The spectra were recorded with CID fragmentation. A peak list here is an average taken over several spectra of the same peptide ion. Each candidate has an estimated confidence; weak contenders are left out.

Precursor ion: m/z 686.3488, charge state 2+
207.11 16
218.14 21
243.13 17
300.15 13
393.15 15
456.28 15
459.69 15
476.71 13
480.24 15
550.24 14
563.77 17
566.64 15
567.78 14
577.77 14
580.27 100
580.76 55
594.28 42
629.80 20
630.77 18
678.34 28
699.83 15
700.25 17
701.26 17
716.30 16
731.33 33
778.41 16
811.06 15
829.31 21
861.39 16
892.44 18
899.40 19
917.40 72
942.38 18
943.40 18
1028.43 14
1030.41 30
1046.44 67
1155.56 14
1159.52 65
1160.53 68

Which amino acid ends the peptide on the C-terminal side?
K, lysine.

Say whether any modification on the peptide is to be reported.
No modification to report.

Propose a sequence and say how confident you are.
* LVLEGEHNFDAK | secure

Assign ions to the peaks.
y2 (218.14), internal LE (243.13), internal LEG (300.15), y4 (480.24), b10²⁺ (577.77), y10²⁺ (580.27), y10²⁺ iso1 (580.76), y5 (594.28), y11²⁺ (629.80), y6 (731.33), b7 (778.41), b8 (892.44), y8-H2O (899.40), y8 (917.40), y9-H2O (1028.43), y9 (1046.44), y10 (1159.52), y10 iso1 (1160.53)

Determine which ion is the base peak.
The ion observed at m/z 580.27 is y10²⁺. It represents the last 10 residues (LEGEHNFDAK), charge 2+.